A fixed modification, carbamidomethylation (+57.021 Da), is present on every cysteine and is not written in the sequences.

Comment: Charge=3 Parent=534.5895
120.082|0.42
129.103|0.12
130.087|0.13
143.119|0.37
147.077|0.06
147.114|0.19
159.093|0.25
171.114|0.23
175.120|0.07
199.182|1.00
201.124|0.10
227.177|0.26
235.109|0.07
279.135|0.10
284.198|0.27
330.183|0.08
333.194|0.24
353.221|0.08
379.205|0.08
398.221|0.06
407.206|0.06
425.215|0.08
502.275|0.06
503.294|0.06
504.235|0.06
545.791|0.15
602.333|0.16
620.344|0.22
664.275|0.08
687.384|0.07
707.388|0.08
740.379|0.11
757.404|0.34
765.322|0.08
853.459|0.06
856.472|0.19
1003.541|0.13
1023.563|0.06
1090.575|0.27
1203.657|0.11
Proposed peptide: NAFLMLFTCAEER
Est. probability: 90%
Close rivals: n/a
Mods: only the fixed ones
Formula: C70H108N18O21S2
Calculated monoisotopic mass: 1600.7378 Da
Intensity explained: 11%
Backbone bonds with an ion: 4 of 12
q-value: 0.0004
Order not fixed by the main ion series: N1-F7, A10-E12
Peaks accounted for:
mz,ion
120.082,F immonium
175.120,y1
504.235,y4
664.275,y5
765.322,y6

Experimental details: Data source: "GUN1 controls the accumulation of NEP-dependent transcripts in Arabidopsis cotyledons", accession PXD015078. Organism(s): Arabidopsis thaliana. Soluble proteins from ground 6 DAS seedlings in HEPES buffer, short SDS-PAGE, in-gel trypsin digestion; nanoLC on a 40 cm C18 column, 60 min gradient, Q Exactive HF DDA (top 30). Conditions of this sample: strain: Col-0; genotype: wild type; material: seedlings (cotyledons); treatment: lincomycin; time: 6 days after sowing; extract: soluble protein fraction. The digesting enzyme was trypsin.